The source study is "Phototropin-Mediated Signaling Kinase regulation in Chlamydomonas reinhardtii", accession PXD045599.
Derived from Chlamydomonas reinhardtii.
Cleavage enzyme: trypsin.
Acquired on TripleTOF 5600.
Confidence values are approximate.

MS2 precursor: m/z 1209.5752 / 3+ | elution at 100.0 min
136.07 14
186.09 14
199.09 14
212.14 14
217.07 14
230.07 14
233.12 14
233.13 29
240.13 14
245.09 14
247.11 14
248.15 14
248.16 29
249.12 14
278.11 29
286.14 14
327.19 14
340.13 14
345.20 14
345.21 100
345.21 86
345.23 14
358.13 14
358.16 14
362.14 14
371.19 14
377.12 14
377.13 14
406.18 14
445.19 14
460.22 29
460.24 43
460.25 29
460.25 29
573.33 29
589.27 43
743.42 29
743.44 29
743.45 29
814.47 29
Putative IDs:
1. VM[Oxidation]DNIDQPYYGYNAATDTFEDLMEAGIIDPTK: 0.80
2. VMDNIDQPYYGYNAATDTFEDLM[Oxidation]EAGIIDPTK: 0.10
The site of the modification is ambiguous.
Measured neutral mass: 3625.704 Da
Peaks accounted for (best match):
| m/z | ion |
|---|---|
| 248.16 | y2 |
| 345.21 | y3 |
| 460.24 | y4 |
| 573.33 | y5 |
| 743.42 | y7 |
| 814.47 | y8 |
| 247.11 | b2 |
| 362.14 | b3 |
| 589.27 | b5 |
| 358.16 | int EDL |